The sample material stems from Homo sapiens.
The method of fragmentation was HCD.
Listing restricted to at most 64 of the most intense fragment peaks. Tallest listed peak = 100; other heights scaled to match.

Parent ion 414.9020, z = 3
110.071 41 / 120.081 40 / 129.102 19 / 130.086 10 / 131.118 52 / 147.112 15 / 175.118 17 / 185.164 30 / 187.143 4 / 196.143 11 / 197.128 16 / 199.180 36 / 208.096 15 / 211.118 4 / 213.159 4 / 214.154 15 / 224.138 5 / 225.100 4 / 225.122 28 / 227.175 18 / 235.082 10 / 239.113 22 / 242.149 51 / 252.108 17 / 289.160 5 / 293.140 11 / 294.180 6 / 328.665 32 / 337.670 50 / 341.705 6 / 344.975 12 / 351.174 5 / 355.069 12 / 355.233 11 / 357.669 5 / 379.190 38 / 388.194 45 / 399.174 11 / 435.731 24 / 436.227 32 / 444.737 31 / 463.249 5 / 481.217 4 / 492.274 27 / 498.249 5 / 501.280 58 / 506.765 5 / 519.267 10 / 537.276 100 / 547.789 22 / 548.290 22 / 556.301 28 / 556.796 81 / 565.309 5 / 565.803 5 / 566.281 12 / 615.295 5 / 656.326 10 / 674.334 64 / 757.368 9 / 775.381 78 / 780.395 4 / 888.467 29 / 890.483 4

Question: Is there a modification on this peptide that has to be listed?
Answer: No, nothing to report.

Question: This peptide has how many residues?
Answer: 10 amino acid residues.

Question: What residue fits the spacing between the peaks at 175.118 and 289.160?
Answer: Gap of 114.042 observed, consistent with residue mass 114.043 for asparagine (N).

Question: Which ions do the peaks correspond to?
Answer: 175.118 = y1; 289.160 = y2; 436.227 = y3; 537.276 = y4; 674.334 = y5; 337.670 = y5 2+; 775.381 = y6; 388.194 = y6 2+; 888.467 = y7; 444.737 = y7 2+; 501.280 = y8 2+; 565.309 = y9 2+; 242.149 = b2; 355.233 = b3; 519.267 = y4-H2O; 656.326 = y5-H2O; 328.665 = y5-H2O 2+; 757.368 = y6-H2O; 379.190 = y6-H2O 2+; 435.731 = y7-H2O 2+; 492.274 = y8-H2O 2+; 556.301 = y9-H2O 2+; 556.796 = y9-NH3 2+; 224.138 = b2-H2O; 225.122 = b2-NH3; 214.154 = a2; 199.180 = int(LL-CO); 211.118 = int(TH-CO); 227.175 = int(LL); 239.113 = int(TH); 110.071 = Imm-H; 120.081 = Imm-F

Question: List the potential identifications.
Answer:
1. LQLLTHTFNR | 0.99

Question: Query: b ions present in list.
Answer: b2 and b3.

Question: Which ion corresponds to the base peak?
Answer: The peak at m/z 537.276 is the ion y4, which here means the last 4 residues (TFNR), charge 1+.

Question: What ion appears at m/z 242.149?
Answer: m/z 242.149 is b2: the first 2 residues (LQ), charge 1+.